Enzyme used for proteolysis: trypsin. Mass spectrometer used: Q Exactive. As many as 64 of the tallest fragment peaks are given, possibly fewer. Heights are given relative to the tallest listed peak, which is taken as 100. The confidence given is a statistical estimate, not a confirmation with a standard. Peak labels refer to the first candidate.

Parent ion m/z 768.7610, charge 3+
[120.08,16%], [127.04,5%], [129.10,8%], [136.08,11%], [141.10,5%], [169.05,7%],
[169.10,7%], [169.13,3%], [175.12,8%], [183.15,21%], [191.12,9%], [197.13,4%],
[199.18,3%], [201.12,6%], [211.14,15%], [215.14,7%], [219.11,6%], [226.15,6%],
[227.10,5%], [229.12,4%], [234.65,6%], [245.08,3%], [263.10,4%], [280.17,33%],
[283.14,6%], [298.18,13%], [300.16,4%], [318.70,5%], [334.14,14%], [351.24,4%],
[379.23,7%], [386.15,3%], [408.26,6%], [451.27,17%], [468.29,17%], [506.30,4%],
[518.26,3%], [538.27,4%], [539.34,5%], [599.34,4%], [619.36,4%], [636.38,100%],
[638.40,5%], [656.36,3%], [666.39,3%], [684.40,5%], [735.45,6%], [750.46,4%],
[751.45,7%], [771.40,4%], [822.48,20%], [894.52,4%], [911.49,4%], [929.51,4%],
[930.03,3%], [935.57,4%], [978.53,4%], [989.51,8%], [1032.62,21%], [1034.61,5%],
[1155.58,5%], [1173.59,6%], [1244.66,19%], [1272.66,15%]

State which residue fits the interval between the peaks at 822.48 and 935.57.
Delta = 113.09; match: leucine or isoleucine (L/I) (residue mass 113.08).

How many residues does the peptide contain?
22 amino acid residues.

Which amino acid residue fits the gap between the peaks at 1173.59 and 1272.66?
gap=99.07; residue=valine (V); residue mass=99.07

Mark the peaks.
175.12	y1
468.29	y4
234.65	y4^2
636.38	y6
318.70	y6^2
735.45	y7
822.48	y8
935.57	y9
1032.62	y10
219.11	b2
334.14	b3
518.26	b5
989.51	b9
1173.59	b11
1272.66	b12
451.27	y4-NH3
619.36	y6-NH3
1155.58	b11-H2O
191.12	a2
1244.66	a12
141.10	internal-PA-CO
169.10	internal-PA
169.13	internal-VP-CO
183.15	internal-PL-CO
197.13	internal-VP
201.12	internal-VT
211.14	internal-PL
229.12	internal-DL
263.10	internal-FD
280.17	internal-PLS-H2O
298.18	internal-PLS
300.16	internal-DLA
120.08	immonium F

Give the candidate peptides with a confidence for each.
AFDLAVTRDPSVPLSVPAPPVR (confident, 99%)

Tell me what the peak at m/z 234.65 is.
m/z 234.65 is y4^2: the last 4 residues (PPVR), charge 2+.

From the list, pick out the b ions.
b2, b3, b5, b9, b11 and b12.